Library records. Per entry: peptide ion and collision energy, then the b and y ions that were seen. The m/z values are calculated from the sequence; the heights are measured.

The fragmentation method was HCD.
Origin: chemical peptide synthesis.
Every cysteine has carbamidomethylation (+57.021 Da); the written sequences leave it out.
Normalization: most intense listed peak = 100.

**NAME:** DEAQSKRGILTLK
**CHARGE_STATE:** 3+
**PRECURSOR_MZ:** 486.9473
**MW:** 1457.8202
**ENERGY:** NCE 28
| mass | relative abundance | Annotation |
| ---: | ---: | ---: |
| 147.113 | 29 | y1 |
| 245.077 | 31 | b2 |
| 260.197 | 6 | y2 |
| 316.114 | 5 | b3 |
| 361.245 | 2 | y3 |
| 400.771 | 3 | y7++ |
| 464.819 | 2 | y8++ |
| 508.335 | 16 | y9++ |
| 549.799 | 2 | b10++ |
| 572.364 | 22 | y10++ |
| 600.323 | 10 | b11++ |
| 607.883 | 100 | y11++ |
| 656.865 | 9 | b12++ |
| 672.404 | 4 | y12++ |

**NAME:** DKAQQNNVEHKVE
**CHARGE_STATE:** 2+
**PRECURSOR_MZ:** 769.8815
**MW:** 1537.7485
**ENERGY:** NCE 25
| mass | relative abundance | Annotation |
| ---: | ---: | ---: |
| 244.129 | 5 | b2 |
| 375.224 | 15 | y3 |
| 443.225 | 5 | b4 |
| 512.283 | 14 | y4 |
| 641.325 | 9 | y5 |
| 646.821 | 81 | b11++ |
| 648.321 | 15 | y11++ |
| 696.355 | 100 | b12++ |
| 712.368 | 22 | y12++ |
| 898.438 | 4 | b8 |
| 968.480 | 5 | y8 |
| 1027.480 | 11 | b9 |
| 1096.538 | 7 | y9 |
| 1164.539 | 13 | b10 |
| 1224.597 | 6 | y10 |
| 1295.634 | 4 | y11 |

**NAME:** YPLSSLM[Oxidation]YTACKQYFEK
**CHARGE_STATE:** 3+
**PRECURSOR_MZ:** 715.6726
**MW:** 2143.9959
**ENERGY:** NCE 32
| mass | relative abundance | Annotation |
| ---: | ---: | ---: |
| 147.113 | 52 | y1 |
| 261.123 | 67 | b2 |
| 276.155 | 19 | y2 |
| 374.207 | 10 | b3 |
| 423.224 | 29 | y3 |
| 501.739 | 5 | y7++ |
| 586.287 | 29 | y4 |
| 669.313 | 10 | y10++ |
| 714.346 | 14 | y5 |
| 742.831 | 10 | y11++ |
| 799.373 | 24 | y12++ |
| 808.391 | 24 | b7 |
| 842.441 | 24 | y6 |
| 842.889 | 24 | y13++ |
| 886.405 | 100 | y14++ |
| 942.947 | 57 | y15++ |
| 991.474 | 14 | y16++ |
| 1002.471 | 33 | y7 |
| 1073.508 | 33 | y8 |
| 1174.556 | 38 | y9 |
| 1337.620 | 29 | y10 |

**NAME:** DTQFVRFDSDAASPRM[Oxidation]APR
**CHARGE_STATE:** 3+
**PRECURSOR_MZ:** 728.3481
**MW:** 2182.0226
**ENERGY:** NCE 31
| mass | relative abundance | Annotation |
| ---: | ---: | ---: |
| 175.119 | 19 | y1 |
| 217.082 | 6 | b2 |
| 272.172 | 18 | y2 |
| 343.209 | 8 | y3 |
| 345.140 | 10 | b3 |
| 372.203 | 3 | y6++ |
| 415.719 | 2 | y7++ |
| 451.237 | 3 | y8++ |
| 486.756 | 100 | y9++ |
| 492.209 | 7 | b4 |
| 544.269 | 2 | y10++ |
| 587.785 | 26 | y11++ |
| 591.277 | 4 | b5 |
| 606.270 | 5 | b10++ |
| 641.789 | 4 | b11++ |
| 718.833 | 6 | y13++ |
| 747.378 | 6 | b6 |
| 847.400 | 3 | b15++ |
| 956.436 | 4 | b17++ |
| 1009.474 | 17 | b8 |
| 1096.506 | 4 | b9 |
| 1211.533 | 38 | b10 |
| 1282.570 | 2 | b11 |
| 1440.639 | 2 | b13 |

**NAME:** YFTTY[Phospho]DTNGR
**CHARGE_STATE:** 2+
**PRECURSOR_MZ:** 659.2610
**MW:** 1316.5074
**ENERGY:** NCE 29
| mass | relative abundance | Annotation |
| ---: | ---: | ---: |
| 175.119 | 2 | y1 |
| 232.140 | 2 | y2 |
| 311.139 | 24 | b2 |
| 346.183 | 2 | y3 |
| 412.187 | 4 | b3 |
| 447.231 | 9 | y4 |
| 453.671 | 15 | y7++ |
| 504.195 | 30 | y8++ |
| 562.258 | 15 | y5 |
| 577.729 | 8 | y9++ |
| 805.288 | 29 | y6 |
| 906.335 | 43 | y7 |
| 1007.383 | 100 | y8 |
| 1154.451 | 8 | y9 |

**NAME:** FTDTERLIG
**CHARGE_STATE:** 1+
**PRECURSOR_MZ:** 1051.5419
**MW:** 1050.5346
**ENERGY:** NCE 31
| mass | relative abundance | Annotation |
| ---: | ---: | ---: |
| 249.123 | 3 | b2 |
| 364.150 | 4 | b3 |
| 458.309 | 25 | y4 |
| 465.198 | 7 | b4 |
| 587.351 | 7 | y5 |
| 594.241 | 7 | b5 |
| 688.399 | 100 | y6 |
| 750.342 | 36 | b6 |
| 803.426 | 9 | y7 |
| 863.426 | 12 | b7 |
| 904.473 | 3 | y8 |
| 976.510 | 14 | b8 |

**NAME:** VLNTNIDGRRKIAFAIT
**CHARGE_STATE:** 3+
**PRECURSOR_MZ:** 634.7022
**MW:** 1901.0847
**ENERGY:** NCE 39
| mass | relative abundance | Annotation |
| ---: | ---: | ---: |
| 120.066 | 100 | y1 |
| 213.160 | 55 | b2 |
| 233.150 | 17 | y2 |
| 327.203 | 12 | b3 |
| 428.250 | 7 | b4 |
| 566.851 | 44 | y10++ |
| 570.318 | 4 | b10++ |
| 624.365 | 3 | y11++ |
| 634.365 | 13 | b11++ |
| 655.377 | 3 | b6 |
| 690.907 | 4 | b12++ |
| 726.426 | 9 | b13++ |
| 737.928 | 7 | y13++ |
| 770.404 | 7 | b7 |
| 788.452 | 9 | y14++ |
| 799.960 | 40 | b14++ |
| 835.478 | 55 | b15++ |
| 845.473 | 47 | y15++ |
| 892.021 | 3 | b16++ |
| 902.015 | 23 | y16++ |
| 1139.628 | 3 | b10 |

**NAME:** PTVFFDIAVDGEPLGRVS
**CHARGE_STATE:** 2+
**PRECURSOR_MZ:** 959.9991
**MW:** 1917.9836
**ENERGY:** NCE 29
| mass | relative abundance | Annotation |
| ---: | ---: | ---: |
| 199.108 | 37 | b2 |
| 298.176 | 57 | b3 |
| 361.219 | 6 | y3 |
| 418.241 | 29 | y4 |
| 445.245 | 42 | b4 |
| 531.325 | 4 | y5 |
| 592.313 | 19 | b5 |
| 628.378 | 100 | y6 |
| 707.340 | 59 | b6 |
| 757.420 | 9 | y7 |
| 814.442 | 78 | y8 |
| 820.424 | 24 | b7 |
| 857.944 | 11 | b16++ |
| 891.461 | 24 | b8 |
| 907.478 | 13 | b17++ |
| 911.473 | 5 | y17++ |
| 929.469 | 78 | y9 |
| 990.529 | 12 | b9 |
| 1028.537 | 63 | y10 |
| 1099.574 | 96 | y11 |
| 1105.556 | 12 | b10 |
| 1162.578 | 3 | b11 |
| 1212.658 | 32 | y12 |
| 1291.620 | 10 | b12 |
| 1327.685 | 46 | y13 |
| 1474.754 | 37 | y14 |
| 1621.822 | 30 | y15 |
| 1720.891 | 8 | y16 |

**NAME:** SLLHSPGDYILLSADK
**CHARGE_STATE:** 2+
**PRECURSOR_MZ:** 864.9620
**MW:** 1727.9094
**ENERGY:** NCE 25
| mass | relative abundance | Annotation |
| ---: | ---: | ---: |
| 147.113 | 6 | y1 |
| 201.123 | 9 | b2 |
| 262.140 | 6 | y2 |
| 314.207 | 3 | b3 |
| 333.177 | 5 | y3 |
| 420.209 | 18 | y4 |
| 451.266 | 41 | b4 |
| 533.293 | 10 | y5 |
| 538.298 | 64 | b5 |
| 542.277 | 1 | b10++ |
| 596.316 | 1 | y11++ |
| 598.819 | 4 | b11++ |
| 639.832 | 2 | y12++ |
| 646.377 | 8 | y6 |
| 655.361 | 2 | b12++ |
| 692.373 | 1 | b7 |
| 708.362 | 75 | y13++ |
| 759.461 | 2 | y7 |
| 764.904 | 31 | y14++ |
| 807.400 | 7 | b8 |
| 821.446 | 3 | y15++ |
| 922.524 | 10 | y8 |
| 970.463 | 4 | b9 |
| 1037.551 | 1 | y9 |
| 1083.547 | 8 | b10 |
| 1094.573 | 5 | y10 |
| 1191.626 | 100 | y11 |
| 1196.631 | 9 | b11 |
| 1278.658 | 67 | y12 |
| 1309.715 | 12 | b12 |
| 1396.747 | 2 | b13 |
| 1415.717 | 12 | y13 |
| 1467.784 | 3 | b14 |
| 1582.811 | 6 | b15 |

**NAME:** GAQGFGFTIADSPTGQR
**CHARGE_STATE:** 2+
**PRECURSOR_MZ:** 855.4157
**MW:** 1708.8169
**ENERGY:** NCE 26
| mass | relative abundance | Annotation |
| ---: | ---: | ---: |
| 129.066 | 5 | b2 |
| 175.119 | 5 | y1 |
| 257.124 | 11 | b3 |
| 314.146 | 19 | b4 |
| 360.199 | 5 | y3 |
| 461.214 | 13 | b5 |
| 518.236 | 5 | b6 |
| 558.299 | 26 | y5 |
| 645.331 | 47 | y6 |
| 665.304 | 9 | b7 |
| 698.846 | 2 | y13++ |
| 727.357 | 6 | y14++ |
| 760.358 | 37 | y7 |
| 766.352 | 6 | b8 |
| 791.386 | 15 | y15++ |
| 831.396 | 91 | y8 |
| 879.436 | 5 | b9 |
| 944.480 | 46 | y9 |
| 950.473 | 3 | b10 |
| 1045.527 | 79 | y10 |
| 1192.596 | 30 | y11 |
| 1249.617 | 100 | y12 |
| 1396.686 | 17 | y13 |
| 1453.707 | 33 | y14 |

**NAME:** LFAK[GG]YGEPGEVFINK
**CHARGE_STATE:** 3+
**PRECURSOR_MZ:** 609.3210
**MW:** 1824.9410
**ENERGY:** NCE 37
| mass | relative abundance | Annotation |
| ---: | ---: | ---: |
| 147.113 | 19 | y1 |
| 261.156 | 100 | y2 |
| 332.197 | 5 | b3 |
| 374.240 | 24 | y3 |
| 452.250 | 25 | y8++ |
| 521.308 | 44 | y4 |
| 545.282 | 2 | y10++ |
| 620.377 | 22 | y5 |
| 737.398 | 3 | b5 |
| 749.419 | 10 | y6 |
| 806.441 | 40 | y7 |
| 903.493 | 53 | y8 |
| 923.462 | 4 | b7 |
| 1032.536 | 2 | y9 |
| 1089.557 | 10 | y10 |
| 1252.621 | 9 | y11 |

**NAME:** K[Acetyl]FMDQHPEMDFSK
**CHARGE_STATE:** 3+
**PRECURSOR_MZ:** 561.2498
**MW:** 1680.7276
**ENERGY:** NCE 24
| mass | relative abundance | Annotation |
| ---: | ---: | ---: |
| 147.113 | 3 | y1 |
| 234.145 | 3 | y2 |
| 318.181 | 16 | b2 |
| 381.213 | 8 | y3 |
| 415.187 | 10 | b6++ |
| 427.192 | 18 | y7++ |
| 449.222 | 5 | b3 |
| 495.721 | 4 | y8++ |
| 496.240 | 1 | y4 |
| 559.750 | 22 | y9++ |
| 564.249 | 16 | b4 |
| 617.264 | 17 | y10++ |
| 627.281 | 3 | y5 |
| 651.268 | 13 | b10++ |
| 682.784 | 100 | y11++ |
| 692.307 | 4 | b5 |
| 724.802 | 2 | b11++ |
| 756.323 | 50 | y6 |
| 768.318 | 2 | b12++ |
| 829.366 | 6 | b6 |
| 853.376 | 26 | y7 |
| 990.435 | 2 | y8 |

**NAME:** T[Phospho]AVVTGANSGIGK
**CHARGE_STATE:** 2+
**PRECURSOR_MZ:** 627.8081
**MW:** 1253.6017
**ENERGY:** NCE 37
| mass | relative abundance | Annotation |
| ---: | ---: | ---: |
| 147.113 | 10 | y1 |
| 204.134 | 41 | y2 |
| 253.058 | 10 | b2 |
| 317.218 | 12 | y3 |
| 352.127 | 34 | b3 |
| 374.240 | 25 | y4 |
| 402.714 | 2 | y9++ |
| 461.272 | 26 | y5 |
| 552.243 | 6 | b5 |
| 575.315 | 19 | y6 |
| 646.352 | 13 | y7 |
| 703.373 | 56 | y8 |
| 804.421 | 100 | y9 |
| 903.489 | 96 | y10 |
| 1002.558 | 7 | y11 |
| 1073.595 | 6 | y12 |